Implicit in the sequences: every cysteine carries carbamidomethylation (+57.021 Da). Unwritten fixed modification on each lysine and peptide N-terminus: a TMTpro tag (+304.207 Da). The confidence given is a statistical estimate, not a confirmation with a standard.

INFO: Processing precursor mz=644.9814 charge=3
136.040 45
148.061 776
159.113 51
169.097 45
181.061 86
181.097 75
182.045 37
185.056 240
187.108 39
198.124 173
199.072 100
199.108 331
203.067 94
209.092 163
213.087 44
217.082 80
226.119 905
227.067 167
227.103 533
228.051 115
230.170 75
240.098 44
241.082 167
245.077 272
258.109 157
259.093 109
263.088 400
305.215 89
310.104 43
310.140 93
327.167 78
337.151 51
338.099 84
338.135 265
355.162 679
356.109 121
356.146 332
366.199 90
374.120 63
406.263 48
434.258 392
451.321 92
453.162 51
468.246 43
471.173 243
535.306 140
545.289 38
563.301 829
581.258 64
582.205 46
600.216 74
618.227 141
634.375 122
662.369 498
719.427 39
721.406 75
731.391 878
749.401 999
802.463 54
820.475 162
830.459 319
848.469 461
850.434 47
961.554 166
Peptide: EEVSVLPQEPEEDE [confident, 99%]
Mass error: +2.7 ppm; Intensity explained: 85%; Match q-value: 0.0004; Source protein: Inactive dipeptidyl peptidase 10 (Dpp10, Q6Q629); Species: Rattus norvegicus; Observed mass: 1931.922 Da; Order taken from the database: P7-E9, P10-E12
Matched peaks: 148.061 -> y1 +E; 263.088 -> y2 +D; 618.227 -> y5 +PEE; 434.258 -> b1 +E; 563.301 -> b2 +E; 662.369 -> b3 +V; 749.401 -> b4 +S; 848.469 -> b5 +V; 961.554 -> b6 +L; 245.077 -> y2-H2O; 374.120 -> y3-H2O; 600.216 -> y5-H2O; 545.289 -> b2-H2O; 731.391 -> b4-H2O; 830.459 -> b5-H2O; 406.263 -> a1; 535.306 -> a2; 634.375 -> a3; 721.406 -> a4; 820.475 -> a5; 159.113 -> internal-VS-CO; 169.097 -> internal-VS-H2O; 187.108 -> internal-VS; 198.124 -> internal-PQ-CO; 199.108 -> internal-EP-CO; 209.092 -> internal-EP-H2O; 226.119 -> internal-PQ; 227.103 -> internal-EP; 240.098 -> internal-QE-H2O; 241.082 -> internal-EE-H2O; 258.109 -> internal-QE; 259.093 -> internal-EE; 337.151 -> internal-PQE-H2O; 338.135 -> internal-EPE-H2O; 355.162 -> internal-PQE; 356.146 -> internal-EPE; 468.246 -> internal-LPQE; 471.173 -> internal-PEED; 581.258 -> internal-PQEPE; 305.215 -> intact tag

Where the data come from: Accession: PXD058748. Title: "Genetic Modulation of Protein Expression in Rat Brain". Material from Rattus norvegicus was analysed. Conditions of this sample: material: whole brain. Digest: trypsin. Fragmentation by HCD; spectra measured on Orbitrap Fusion.